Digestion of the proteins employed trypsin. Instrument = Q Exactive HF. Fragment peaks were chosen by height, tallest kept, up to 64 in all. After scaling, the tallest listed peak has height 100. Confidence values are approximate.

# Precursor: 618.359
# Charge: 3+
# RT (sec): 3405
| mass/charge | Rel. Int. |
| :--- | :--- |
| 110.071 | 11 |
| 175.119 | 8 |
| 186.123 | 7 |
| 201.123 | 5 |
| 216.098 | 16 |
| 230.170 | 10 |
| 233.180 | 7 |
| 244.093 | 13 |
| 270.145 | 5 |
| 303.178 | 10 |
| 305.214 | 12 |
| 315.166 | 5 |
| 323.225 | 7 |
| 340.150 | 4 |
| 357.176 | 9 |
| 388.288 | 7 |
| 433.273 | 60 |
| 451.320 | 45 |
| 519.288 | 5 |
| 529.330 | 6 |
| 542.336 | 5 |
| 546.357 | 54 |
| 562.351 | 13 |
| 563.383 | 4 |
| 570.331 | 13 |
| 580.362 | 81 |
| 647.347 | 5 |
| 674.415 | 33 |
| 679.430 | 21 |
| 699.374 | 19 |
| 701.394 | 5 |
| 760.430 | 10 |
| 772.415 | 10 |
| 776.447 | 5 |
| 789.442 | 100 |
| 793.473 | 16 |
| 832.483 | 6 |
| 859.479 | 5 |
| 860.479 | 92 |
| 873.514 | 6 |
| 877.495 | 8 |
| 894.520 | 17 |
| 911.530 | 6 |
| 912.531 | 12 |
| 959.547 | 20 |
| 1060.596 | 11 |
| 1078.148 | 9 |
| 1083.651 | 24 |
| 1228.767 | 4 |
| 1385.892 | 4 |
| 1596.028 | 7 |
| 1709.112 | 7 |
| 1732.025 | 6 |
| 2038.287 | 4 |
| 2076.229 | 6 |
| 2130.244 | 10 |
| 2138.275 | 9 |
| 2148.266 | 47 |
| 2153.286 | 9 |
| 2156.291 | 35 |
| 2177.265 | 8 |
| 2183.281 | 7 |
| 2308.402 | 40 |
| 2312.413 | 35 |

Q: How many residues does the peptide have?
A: The peptide is 11 residues long.

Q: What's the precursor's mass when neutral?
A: It is 1852.055 Da, since (m/z − 1.00728) × 3 gives that value.

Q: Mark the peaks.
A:
int(VT)	201.123
int(TN)	216.098
int(QD)	244.093
cleaved tag	305.214
int(VTN)	315.166
int(LQD)	357.176
b1	433.273
y1	451.320
b2-17	529.330
b2	546.357
y2-18	562.351
y2	580.362
b3	674.415
y3	679.430
b4-17	772.415
y4-17	776.447
b4	789.442
y4	793.473
a5	832.483
b5	860.479
y5-17	877.495
y5	894.520
b6	959.547
b7	1060.596

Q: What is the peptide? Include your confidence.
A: [TMTpro]-QLQDAVTNVEK[TMTpro]
Est. probability: 99%
Also possible: none close
Likely interfering peptide: [TMTpro]-K[TMTpro]SEK[TMTpro]PLILQSLGSR, 4+, precursor 617.89. Ions: y1 175.119, y5 519.288, y6 647.347, y7 760.430, y8 873.514, y10 1083.651, b4 1385.892, b6 1596.028, b7 1709.112, y13 1732.025